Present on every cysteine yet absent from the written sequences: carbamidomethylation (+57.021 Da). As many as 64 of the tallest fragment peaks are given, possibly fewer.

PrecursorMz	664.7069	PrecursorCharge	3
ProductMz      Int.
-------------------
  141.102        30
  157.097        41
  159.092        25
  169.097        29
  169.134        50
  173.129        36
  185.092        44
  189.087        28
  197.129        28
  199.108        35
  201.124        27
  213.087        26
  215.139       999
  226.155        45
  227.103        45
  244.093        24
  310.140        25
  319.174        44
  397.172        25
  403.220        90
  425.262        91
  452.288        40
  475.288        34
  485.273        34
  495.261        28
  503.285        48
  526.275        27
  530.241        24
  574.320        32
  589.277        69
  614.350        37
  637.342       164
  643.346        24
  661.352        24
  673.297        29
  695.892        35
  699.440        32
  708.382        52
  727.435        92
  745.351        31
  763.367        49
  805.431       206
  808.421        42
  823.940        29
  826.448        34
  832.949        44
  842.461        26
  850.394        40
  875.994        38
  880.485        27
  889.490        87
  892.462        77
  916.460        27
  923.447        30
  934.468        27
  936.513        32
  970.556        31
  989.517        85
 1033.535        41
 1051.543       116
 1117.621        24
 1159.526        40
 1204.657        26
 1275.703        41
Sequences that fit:
1. KSSSIASFKDPKISTSLPV (prob. 0.90)
PTMs: none
Chemical formula: C89H150N22O29
Monoisotopic mass: 1991.0939 Da
Mass error: +2.5 ppm
Share of listed intensity explained: 50%
Bond coverage: 8 of 18
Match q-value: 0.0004
Source protein: Plastin-2 (Lcp1, Q61233)
Organism: Mus musculus
Peak labels: internal SI-CO at 173.129, internal DP-CO at 185.092, internal ST at 189.087, y(2)-H2O at 197.129, b(2)-NH3 at 199.108, internal SI at 201.124, internal DP at 213.087, y(2) at 215.139, internal PK at 226.155, a(5) at 475.288, b(5)-H2O at 485.273, b(5) at 503.285, b(10)²⁺ at 526.275, b(6) at 574.320, internal PKISTS at 614.350, b(7)-H2O at 643.346, b(7) at 661.352, b(8) at 808.421, b(16)-H2O²⁺ at 823.940, b(16)²⁺ at 832.949, b(17)-H2O²⁺ at 880.485, b(17)²⁺ at 889.490, b(9) at 936.513, b(10)-H2O at 1033.535, b(10) at 1051.543

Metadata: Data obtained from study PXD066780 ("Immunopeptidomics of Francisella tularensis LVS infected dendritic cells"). The peptides under study were measured in the absence of a protease digestion step. Spectra were acquired on Q Exactive.